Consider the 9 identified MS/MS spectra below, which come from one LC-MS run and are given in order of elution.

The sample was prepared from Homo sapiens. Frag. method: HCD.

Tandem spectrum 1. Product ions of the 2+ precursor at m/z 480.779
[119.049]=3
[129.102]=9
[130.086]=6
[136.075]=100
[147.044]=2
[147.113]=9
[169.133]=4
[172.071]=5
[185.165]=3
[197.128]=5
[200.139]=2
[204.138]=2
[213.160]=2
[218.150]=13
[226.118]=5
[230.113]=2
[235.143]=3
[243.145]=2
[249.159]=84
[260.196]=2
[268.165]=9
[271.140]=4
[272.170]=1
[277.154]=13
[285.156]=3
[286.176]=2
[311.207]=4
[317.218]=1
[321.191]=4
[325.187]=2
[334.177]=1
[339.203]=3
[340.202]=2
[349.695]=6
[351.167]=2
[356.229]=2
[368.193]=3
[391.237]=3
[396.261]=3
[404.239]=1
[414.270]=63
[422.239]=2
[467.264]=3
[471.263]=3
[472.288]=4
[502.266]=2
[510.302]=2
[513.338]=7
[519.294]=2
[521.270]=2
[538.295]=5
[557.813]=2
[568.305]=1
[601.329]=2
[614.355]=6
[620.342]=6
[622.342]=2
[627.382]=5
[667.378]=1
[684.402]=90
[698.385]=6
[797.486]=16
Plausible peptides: {"YLGNVPVAK": "99%"}
Modifications: none
Explained intensity: 81%
Backbone bonds with an ion: 8 of 8
Neutral mass: 959.543 Da
Assignments: 129.102 -> y1-H2O | 130.086 -> y1-NH3 | 136.075 -> imm(Y) | 147.113 -> y1 | 169.133 -> int(VP-CO) | 172.071 -> int(GN) | 197.128 -> int(VP) | 200.139 -> y2-H2O | 218.150 -> y2 | 249.159 -> a2 | 268.165 -> int(PVA) | 271.140 -> int(GNV) | 277.154 -> b2 | 285.156 -> int(LGN) | 317.218 -> y3 | 334.177 -> b3 | 368.193 -> int(GNVP) | 396.261 -> y4-H2O | 414.270 -> y4 | 513.338 -> y5 | 627.382 -> y6 | 667.378 -> y7-NH3 | 684.402 -> y7 | 797.486 -> y8

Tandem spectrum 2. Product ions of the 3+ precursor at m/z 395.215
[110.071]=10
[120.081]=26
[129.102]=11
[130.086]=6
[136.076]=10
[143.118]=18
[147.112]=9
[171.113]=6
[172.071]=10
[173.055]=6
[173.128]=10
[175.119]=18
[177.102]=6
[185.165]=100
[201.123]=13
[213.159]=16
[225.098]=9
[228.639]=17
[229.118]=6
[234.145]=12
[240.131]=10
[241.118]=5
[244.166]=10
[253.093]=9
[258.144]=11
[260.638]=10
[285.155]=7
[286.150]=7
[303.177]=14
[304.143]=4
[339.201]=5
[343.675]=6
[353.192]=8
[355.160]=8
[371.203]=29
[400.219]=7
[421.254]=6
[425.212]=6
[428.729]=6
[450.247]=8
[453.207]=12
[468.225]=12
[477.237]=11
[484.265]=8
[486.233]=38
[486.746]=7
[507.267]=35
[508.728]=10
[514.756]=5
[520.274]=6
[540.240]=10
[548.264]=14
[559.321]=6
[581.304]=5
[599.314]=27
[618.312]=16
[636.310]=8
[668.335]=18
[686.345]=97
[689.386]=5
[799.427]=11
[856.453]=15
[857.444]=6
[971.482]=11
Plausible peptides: {"LVN[Deamidated]GLSLDHSK": "99%"}
Modifications: deamidation on N3
Explained intensity: 63%
Backbone bonds with an ion: 9 of 10
Neutral mass: 1182.623 Da
Assignments: 110.071 -> imm(H) | 129.102 -> y1-H2O | 130.086 -> y1-NH3 | 143.118 -> int(GL-CO) | 147.112 -> y1 | 171.113 -> int(GL) | 173.055 -> int(N[Deamidated]G) | 173.128 -> int(LS-CO) | 177.102 -> y3-H2O^2 | 185.165 -> a2 | 201.123 -> int(LS) | 213.159 -> b2 | 225.098 -> int(HS) | 229.118 -> int(LD) | 234.145 -> y2 | 253.093 -> int(DH) | 258.144 -> int(GLS) | 343.675 -> y6^2 | 353.192 -> y3-H2O | 371.203 -> y3 | 400.219 -> y7^2 | 428.729 -> y8^2 | 453.207 -> int(SLDH) | 477.237 -> y9-H2O^2 | 486.233 -> y4 | 581.304 -> y5-H2O | 599.314 -> y5 | 668.335 -> y6-H2O | 686.345 -> y6 | 799.427 -> y7 | 856.453 -> y8 | 971.482 -> y9

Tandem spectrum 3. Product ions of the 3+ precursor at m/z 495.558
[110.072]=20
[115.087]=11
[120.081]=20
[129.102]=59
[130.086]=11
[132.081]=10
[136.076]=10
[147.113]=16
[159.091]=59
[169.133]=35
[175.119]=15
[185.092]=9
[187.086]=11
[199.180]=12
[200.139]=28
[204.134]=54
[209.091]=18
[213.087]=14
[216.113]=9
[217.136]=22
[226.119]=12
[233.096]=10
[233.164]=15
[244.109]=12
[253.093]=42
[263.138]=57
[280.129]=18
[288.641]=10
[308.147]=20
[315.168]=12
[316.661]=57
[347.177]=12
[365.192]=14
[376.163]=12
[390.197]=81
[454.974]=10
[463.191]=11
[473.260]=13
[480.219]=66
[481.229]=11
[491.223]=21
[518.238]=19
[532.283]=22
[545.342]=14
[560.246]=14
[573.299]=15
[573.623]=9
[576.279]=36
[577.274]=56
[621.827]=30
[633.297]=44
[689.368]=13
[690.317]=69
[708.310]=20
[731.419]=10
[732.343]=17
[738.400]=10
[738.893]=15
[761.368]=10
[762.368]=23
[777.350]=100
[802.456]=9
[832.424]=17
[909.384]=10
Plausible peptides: {"NLHDPMSGGWGEGK": "99%"}
Modifications: none
Explained intensity: 61%
Backbone bonds with an ion: 10 of 13
Neutral mass: 1483.652 Da
Assignments: 110.072 -> imm(H) | 129.102 -> y1-H2O | 130.086 -> y1-NH3 | 147.113 -> y1 | 159.091 -> imm(W) | 185.092 -> int(DP-CO) | 187.086 -> y4-NH3^2 | 200.139 -> a2 | 204.134 -> y2 | 213.087 -> int(DP) | 216.113 -> int(GW-CO) | 244.109 -> int(GW) | 253.093 -> int(HD) | 280.129 -> y5-NH3^2 | 288.641 -> y5^2 | 308.147 -> y6-H2O^2 | 315.168 -> y3-H2O | 347.177 -> b3-H2O | 365.192 -> b3 | 390.197 -> y4 | 463.191 -> b4-NH3 | 480.219 -> b4 | 560.246 -> b5-NH3 | 576.279 -> y5 | 577.274 -> b5 | 633.297 -> y6 | 690.317 -> y7 | 708.310 -> b6 | 777.350 -> y8 | 909.384 -> b9

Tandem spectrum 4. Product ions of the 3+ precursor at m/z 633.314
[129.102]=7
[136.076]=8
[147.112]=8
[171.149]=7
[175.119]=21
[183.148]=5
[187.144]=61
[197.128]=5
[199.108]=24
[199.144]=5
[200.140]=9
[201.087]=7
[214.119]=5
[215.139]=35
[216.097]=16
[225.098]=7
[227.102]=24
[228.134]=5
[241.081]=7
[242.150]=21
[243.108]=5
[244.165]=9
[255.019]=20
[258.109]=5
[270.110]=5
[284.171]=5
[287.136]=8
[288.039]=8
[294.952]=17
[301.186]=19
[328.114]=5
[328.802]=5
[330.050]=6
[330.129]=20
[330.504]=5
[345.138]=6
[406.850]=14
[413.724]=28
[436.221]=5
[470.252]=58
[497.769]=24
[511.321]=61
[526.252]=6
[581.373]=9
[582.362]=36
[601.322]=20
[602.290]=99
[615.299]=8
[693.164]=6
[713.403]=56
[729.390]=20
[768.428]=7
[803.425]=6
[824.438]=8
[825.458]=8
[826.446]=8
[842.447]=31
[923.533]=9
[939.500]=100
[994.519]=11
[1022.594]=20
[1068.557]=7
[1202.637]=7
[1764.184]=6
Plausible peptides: {"TLAEEASQEPEMAPLGPK": "99%"}
Modifications: none
Explained intensity: 56%
Backbone bonds with an ion: 10 of 17
Neutral mass: 1896.920 Da
Assignments: 129.102 -> y1-H2O | 147.112 -> y1 | 187.144 -> a2 | 197.128 -> b2-H2O | 199.108 -> int(EP-CO) | 201.087 -> int(AE) | 215.139 -> b2 | 216.097 -> int(SQ) | 227.102 -> int(EP) | 244.165 -> y2 | 258.109 -> int(QE) | 287.136 -> int(ASQ) | 301.186 -> y3 | 330.129 -> int(AEE) | 345.138 -> int(SQE) | 470.252 -> y9^2 | 511.321 -> y5 | 526.252 -> b5-H2O | 582.362 -> y6 | 615.299 -> b6 | 713.403 -> y7 | 824.438 -> y8-H2O | 842.447 -> y8 | 939.500 -> y9

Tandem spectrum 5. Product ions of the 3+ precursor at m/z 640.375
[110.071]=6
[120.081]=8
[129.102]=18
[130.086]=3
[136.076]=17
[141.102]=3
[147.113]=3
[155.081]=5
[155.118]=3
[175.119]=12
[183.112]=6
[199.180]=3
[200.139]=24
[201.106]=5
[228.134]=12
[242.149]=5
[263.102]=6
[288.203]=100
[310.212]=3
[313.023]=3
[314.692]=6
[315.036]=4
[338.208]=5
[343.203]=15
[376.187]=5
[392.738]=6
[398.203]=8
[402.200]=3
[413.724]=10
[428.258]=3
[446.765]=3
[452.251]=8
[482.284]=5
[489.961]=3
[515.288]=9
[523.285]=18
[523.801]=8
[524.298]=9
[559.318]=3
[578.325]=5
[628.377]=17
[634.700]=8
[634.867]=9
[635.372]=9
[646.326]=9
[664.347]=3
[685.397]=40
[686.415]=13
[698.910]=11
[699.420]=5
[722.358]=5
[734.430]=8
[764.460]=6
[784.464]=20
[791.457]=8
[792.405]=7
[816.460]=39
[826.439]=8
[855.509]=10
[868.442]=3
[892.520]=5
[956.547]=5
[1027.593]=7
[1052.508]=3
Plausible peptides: {"[Gln->pyro-Glu]-QLLNAKLQATAVGPKDLR": "99%"}
Modifications: cyclisation to pyroglutamate on the N-terminus
Explained intensity: 73%
Backbone bonds with an ion: 13 of 17
Neutral mass: 1918.103 Da
Assignments: 155.081 -> int(GP) | 175.119 -> y1 | 200.139 -> int(AK) | 228.134 -> int(LN) | 242.149 -> int(LQ) | 288.203 -> y2 | 310.212 -> a3 | 314.692 -> y5^2 | 338.208 -> b3 | 343.203 -> y6^2 | 392.738 -> y7^2 | 398.203 -> int(GPKD) | 428.258 -> y8^2 | 446.765 -> b8^2 | 452.251 -> b4 | 482.284 -> b9^2 | 523.285 -> b5 | 523.801 -> b10-H2O^2 | 524.298 -> b10-NH3^2 | 559.318 -> b11-H2O^2 | 578.325 -> y11^2 | 628.377 -> y5 | 634.700 -> p-NH3^3 | 634.867 -> y12^2 | 635.372 -> y12^2 13C | 685.397 -> y6 | 698.910 -> y13^2 | 734.430 -> y14^2 | 764.460 -> b7 | 784.464 -> y7 | 791.457 -> y15^2 | 816.460 -> b16^2 | 855.509 -> y8 | 892.520 -> b8 | 956.547 -> y9 | 1027.593 -> y10

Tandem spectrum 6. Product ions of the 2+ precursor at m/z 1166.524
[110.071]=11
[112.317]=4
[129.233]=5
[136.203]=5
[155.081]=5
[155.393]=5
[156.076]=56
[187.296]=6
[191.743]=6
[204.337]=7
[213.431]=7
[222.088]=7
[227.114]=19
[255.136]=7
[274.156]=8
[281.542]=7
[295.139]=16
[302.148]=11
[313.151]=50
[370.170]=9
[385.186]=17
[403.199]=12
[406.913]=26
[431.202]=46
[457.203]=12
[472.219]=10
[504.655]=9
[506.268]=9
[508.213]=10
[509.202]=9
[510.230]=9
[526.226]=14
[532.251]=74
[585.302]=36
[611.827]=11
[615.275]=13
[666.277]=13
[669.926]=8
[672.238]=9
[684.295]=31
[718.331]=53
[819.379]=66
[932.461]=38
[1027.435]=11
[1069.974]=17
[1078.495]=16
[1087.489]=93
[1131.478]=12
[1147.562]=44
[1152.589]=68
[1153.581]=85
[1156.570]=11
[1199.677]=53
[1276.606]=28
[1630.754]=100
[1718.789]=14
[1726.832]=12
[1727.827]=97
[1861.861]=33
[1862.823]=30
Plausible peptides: {"ASPSQGSSPQEESQLTWTGFAH": "99%"}
Modifications: none
Explained intensity: 54%
Backbone bonds with an ion: 13 of 21
Neutral mass: 2331.033 Da
Assignments: 110.071 -> imm(H) | 156.076 -> y1 | 227.114 -> y2 | 295.139 -> int(PSQ-H2O) | 313.151 -> int(PSQ) | 370.170 -> int(PSQG) | 431.202 -> y4 | 457.203 -> int(PSQGS) | 510.230 -> b6-H2O | 532.251 -> y5 | 615.275 -> b7 | 684.295 -> b8-H2O | 718.331 -> y6 | 819.379 -> y7 | 932.461 -> y8 | 1078.495 -> y20-H2O^2 | 1087.489 -> y20^2 | 1147.562 -> y10 | 1276.606 -> y11 | 1630.754 -> y14 | 1861.861 -> y17

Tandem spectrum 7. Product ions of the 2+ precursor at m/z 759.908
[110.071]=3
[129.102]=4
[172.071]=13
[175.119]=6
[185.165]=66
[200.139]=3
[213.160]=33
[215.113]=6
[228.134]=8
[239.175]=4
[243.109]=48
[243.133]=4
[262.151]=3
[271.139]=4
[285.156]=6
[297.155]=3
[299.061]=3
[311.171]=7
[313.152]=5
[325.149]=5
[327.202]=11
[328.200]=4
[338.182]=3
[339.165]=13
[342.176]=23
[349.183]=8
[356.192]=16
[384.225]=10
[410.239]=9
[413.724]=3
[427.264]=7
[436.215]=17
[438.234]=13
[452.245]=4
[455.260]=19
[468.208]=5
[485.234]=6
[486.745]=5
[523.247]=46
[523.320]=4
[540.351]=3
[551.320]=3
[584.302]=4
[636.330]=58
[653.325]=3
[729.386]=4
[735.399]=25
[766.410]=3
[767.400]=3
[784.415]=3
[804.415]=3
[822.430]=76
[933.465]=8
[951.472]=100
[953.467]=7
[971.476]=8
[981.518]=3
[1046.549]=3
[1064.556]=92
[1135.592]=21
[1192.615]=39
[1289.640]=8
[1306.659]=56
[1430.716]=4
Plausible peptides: {"VINGALESVLSSSSR": "99%"}
Modifications: none
Explained intensity: 84%
Backbone bonds with an ion: 13 of 14
Neutral mass: 1517.801 Da
Assignments: 172.071 -> int(NG) | 175.119 -> y1 | 185.165 -> a2 | 200.139 -> int(IN-CO) | 213.160 -> b2 | 228.134 -> int(IN) | 243.109 -> int(NGA) | 243.133 -> int(LE) | 262.151 -> y2 | 285.156 -> int(ING) | 327.202 -> b3 | 349.183 -> y3 | 356.192 -> int(INGA) | 384.225 -> b4 | 427.264 -> a5 | 436.215 -> y4 | 438.234 -> b5-NH3 | 455.260 -> b5 | 523.247 -> y5 | 551.320 -> b6-NH3 | 636.330 -> y6 | 735.399 -> y7 | 766.410 -> b8-H2O | 784.415 -> b8 | 804.415 -> y8-H2O | 822.430 -> y8 | 933.465 -> y9-H2O | 951.472 -> y9 | 1046.549 -> y10-H2O | 1064.556 -> y10 | 1135.592 -> y11 | 1192.615 -> y12 | 1289.640 -> y13-NH3 | 1306.659 -> y13

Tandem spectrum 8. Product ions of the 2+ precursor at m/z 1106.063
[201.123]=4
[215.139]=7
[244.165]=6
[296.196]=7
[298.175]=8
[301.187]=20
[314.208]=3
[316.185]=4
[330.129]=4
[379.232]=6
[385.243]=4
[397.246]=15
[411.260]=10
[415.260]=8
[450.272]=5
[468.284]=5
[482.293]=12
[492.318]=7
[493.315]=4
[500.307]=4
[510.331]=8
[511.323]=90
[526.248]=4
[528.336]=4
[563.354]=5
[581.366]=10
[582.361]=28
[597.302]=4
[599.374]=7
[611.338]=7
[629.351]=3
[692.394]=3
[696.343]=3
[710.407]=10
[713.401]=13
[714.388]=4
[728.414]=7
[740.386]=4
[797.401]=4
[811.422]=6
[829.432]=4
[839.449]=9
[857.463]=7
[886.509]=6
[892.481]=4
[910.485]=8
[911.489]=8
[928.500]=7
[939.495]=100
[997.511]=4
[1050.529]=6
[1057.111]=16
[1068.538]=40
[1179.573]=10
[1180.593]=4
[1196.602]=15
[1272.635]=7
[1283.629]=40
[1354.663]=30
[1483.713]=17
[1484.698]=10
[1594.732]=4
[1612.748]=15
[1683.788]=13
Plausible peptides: {"VTLTLAEEASQEPEMAPLGPK": "99%"}
Modifications: none
Explained intensity: 80%
Backbone bonds with an ion: 16 of 20
Neutral mass: 2210.111 Da
Assignments: 201.123 -> b2 | 215.139 -> int(TL) | 244.165 -> y2 | 296.196 -> b3-H2O | 298.175 -> int(TLT-H2O) | 301.187 -> y3 | 314.208 -> b3 | 316.185 -> int(TLT) | 330.129 -> int(AEE) | 397.246 -> b4-H2O | 415.260 -> b4 | 510.331 -> b5-H2O | 511.323 -> y5 | 528.336 -> b5 | 581.366 -> b6-H2O | 582.361 -> y6 | 599.374 -> b6 | 710.407 -> b7-H2O | 713.401 -> y7 | 728.414 -> b7 | 839.449 -> b8-H2O | 857.463 -> b8 | 910.485 -> b9-H2O | 911.489 -> b9-H2O 13C | 928.500 -> b9 | 939.495 -> y9 | 997.511 -> b10-H2O | 1050.529 -> y10-H2O | 1068.538 -> y10 | 1179.573 -> y11-NH3 | 1196.602 -> y11 | 1272.635 -> b12 | 1283.629 -> y12 | 1354.663 -> y13 | 1483.713 -> y14 | 1594.732 -> y15-H2O | 1612.748 -> y15 | 1683.788 -> y16

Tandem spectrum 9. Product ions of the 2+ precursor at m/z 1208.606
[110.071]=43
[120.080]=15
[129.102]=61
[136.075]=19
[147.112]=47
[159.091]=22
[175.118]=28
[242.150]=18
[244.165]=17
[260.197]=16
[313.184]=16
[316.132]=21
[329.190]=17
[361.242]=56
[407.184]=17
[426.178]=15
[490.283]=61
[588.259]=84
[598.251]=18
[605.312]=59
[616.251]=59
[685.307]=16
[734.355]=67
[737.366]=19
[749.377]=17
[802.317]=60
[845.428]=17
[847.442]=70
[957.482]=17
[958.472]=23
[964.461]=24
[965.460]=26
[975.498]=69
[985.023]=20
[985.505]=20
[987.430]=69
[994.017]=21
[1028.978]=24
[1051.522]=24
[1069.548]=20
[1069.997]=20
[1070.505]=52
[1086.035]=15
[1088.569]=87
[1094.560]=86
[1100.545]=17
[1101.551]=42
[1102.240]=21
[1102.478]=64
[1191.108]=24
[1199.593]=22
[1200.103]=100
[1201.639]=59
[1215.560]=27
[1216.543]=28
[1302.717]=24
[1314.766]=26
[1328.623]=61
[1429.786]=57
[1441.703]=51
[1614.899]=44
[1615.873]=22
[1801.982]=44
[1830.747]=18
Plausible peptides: {"PMSGGWGEGKDLLLQLEDETLK": "99%"}
Modifications: none
Explained intensity: 71%
Backbone bonds with an ion: 17 of 21
Neutral mass: 2415.197 Da
Assignments: 129.102 -> y1-H2O | 147.112 -> y1 | 159.091 -> imm(W) | 242.150 -> int(LQ) | 260.197 -> y2 | 316.132 -> b3 | 361.242 -> y3 | 490.283 -> y4 | 588.259 -> a6 | 598.251 -> b6-H2O | 605.312 -> y5 | 616.251 -> b6 | 734.355 -> y6 | 802.317 -> b8 | 847.442 -> y7 | 957.482 -> y8-H2O | 958.472 -> y8-NH3 | 975.498 -> y8 | 985.023 -> y17-H2O^2 | 985.505 -> y17-NH3^2 | 987.430 -> b10 | 994.017 -> y17^2 | 1069.997 -> b20-H2O^2 | 1070.505 -> b20-NH3^2 | 1086.035 -> y20-NH3^2 | 1088.569 -> y9 | 1094.560 -> y20^2 | 1102.478 -> b11 | 1199.593 -> p-H2O^2 | 1200.103 -> p-NH3^2 | 1215.560 -> b12 | 1314.766 -> y11 | 1328.623 -> b13 | 1429.786 -> y12 | 1441.703 -> b14 | 1614.899 -> y14